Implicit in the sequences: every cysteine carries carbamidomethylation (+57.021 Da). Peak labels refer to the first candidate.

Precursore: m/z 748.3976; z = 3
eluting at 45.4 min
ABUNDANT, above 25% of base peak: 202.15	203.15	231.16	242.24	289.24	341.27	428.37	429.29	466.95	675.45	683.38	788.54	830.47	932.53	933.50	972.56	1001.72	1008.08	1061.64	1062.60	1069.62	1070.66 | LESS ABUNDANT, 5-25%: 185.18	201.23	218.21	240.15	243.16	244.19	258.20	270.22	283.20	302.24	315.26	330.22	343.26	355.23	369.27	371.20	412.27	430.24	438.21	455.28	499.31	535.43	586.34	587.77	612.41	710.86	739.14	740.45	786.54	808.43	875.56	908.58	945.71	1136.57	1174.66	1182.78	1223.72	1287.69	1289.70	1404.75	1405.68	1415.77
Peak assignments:
932.53	y8
1069.62	b9
1061.64	y9
1001.72	y17(2+)
933.50	y8 13C
1070.66	b9 13C
466.95	y8(2+)
675.45	y5
242.24	b2
289.24	y2
1062.60	y9 13C
788.54	y6
875.56	y7
1404.75	y12
710.86	y18(3+)
1182.78	b10
535.43	b9(2+)
740.45	b6
1174.66	y10
612.41	b5
355.23	b3
587.77	y10(2+) or y15(3+)
1289.70	y11
1405.68	y12 13C
Rank 1: IKLEQQVDDLEGSLEQEK[Methyl]K [65%]; IKLEQQVDDLEGSLE[Methyl]QEKK [5%]; IKLEQQVDDLEGSLEQE[Methyl]KK [5%]; IKLEQQVDDLEGSLEQEKK[Methyl] [5%]
Positional isomers that this scan does not fully resolve.

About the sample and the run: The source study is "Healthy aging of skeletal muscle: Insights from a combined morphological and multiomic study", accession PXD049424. Source organism: Homo sapiens. The sample: material: skeletal muscle biopsy; clinical group: healthy (no neuromuscular disorder); extract: whole tissue protein lysate, tryptic digest. Digestion was done with trypsin. Data were collected with HCD fragmentation on Orbitrap Fusion Lumos. The fragment scans are low resolution (about ±0.5 m/z).